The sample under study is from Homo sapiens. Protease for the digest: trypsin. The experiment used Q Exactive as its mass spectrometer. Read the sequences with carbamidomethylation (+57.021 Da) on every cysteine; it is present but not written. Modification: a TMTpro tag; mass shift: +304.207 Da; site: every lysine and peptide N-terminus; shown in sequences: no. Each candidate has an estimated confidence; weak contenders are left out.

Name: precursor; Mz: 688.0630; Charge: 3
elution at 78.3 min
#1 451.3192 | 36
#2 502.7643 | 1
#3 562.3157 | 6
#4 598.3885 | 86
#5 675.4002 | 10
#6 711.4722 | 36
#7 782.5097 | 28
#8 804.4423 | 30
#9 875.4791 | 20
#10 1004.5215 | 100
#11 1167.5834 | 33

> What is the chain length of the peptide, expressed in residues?
12 residues long.

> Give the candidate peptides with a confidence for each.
{"QELEAEYLAIFK": "firm"}

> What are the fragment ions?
{"451.3192": "y1", "562.3157": "b2", "598.3885": "y2", "675.4002": "b3", "711.4722": "y3", "782.5097": "y4", "804.4423": "b4", "875.4791": "b5", "1004.5215": "b6", "1167.5834": "b7"}

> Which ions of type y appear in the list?
y1, y2, y3 and y4.

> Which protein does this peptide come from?
Sorting nexin-6 (SNX6, Q9UNH7), residues 127 to 138; number of other genes with the same peptide: 1.

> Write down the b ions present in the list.
b2, b3, b4, b5, b6 and b7.